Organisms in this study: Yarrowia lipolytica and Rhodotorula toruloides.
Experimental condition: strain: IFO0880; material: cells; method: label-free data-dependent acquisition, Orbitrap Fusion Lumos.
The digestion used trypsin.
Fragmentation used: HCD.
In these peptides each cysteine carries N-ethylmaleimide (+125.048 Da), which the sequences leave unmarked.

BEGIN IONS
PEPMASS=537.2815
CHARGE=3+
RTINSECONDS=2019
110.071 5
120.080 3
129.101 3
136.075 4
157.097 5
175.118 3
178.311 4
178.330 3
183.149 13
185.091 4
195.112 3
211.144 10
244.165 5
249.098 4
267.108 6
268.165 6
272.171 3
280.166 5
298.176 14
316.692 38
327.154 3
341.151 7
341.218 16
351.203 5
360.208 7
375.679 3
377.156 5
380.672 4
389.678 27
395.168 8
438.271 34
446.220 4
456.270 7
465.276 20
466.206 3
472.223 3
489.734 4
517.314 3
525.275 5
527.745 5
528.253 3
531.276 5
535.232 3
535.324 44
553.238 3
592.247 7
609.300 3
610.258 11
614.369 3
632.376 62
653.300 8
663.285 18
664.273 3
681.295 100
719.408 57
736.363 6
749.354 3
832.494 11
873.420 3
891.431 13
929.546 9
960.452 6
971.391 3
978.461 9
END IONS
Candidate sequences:
1. EHQASGAPLSPPPPPK: near certain
Monoisotopic mass: 1608.8260 Da
Share of listed intensity explained: 91%
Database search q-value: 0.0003
Protein match: FGENESH: predicted gene_6.66 protein (FGENESH: predicted gene_6.66, A0A0K3CEE3)
Location: 434-449
Observed mass: 1608.823 Da
Order taken from the database: E1-H2, P15-K16
Labelled peaks:
244.165	y2
341.218	y3
438.271	y4
535.324	y5
268.165	y5^2
632.376	y6
316.692	y6^2
719.408	y7
360.208	y7^2
832.494	y8
929.546	y9
465.276	y9^2
267.108	b2
395.168	b3
466.206	b4
553.238	b5
610.258	b6
681.295	b7
341.151	b7^2
389.678	b8^2
891.431	b9
446.220	b9^2
978.461	b10
489.734	b10^2
129.101	y1-H2O
351.203	y7-H2O^2
456.270	y9-H2O^2
249.098	b2-H2O
377.156	b3-H2O
592.247	b6-H2O
663.285	b7-H2O
664.273	b7-NH3
380.672	b8-H2O^2
873.420	b9-H2O
960.452	b10-H2O
653.300	a7
531.276	parent-H2O^3
157.097	int(SP-CO)
183.149	int(PL-CO)
185.091	int(SP)
195.112	int(PP)
211.144	int(PL)
280.166	int(PLS-H2O)
298.176	int(PLS)
110.071	imm(H)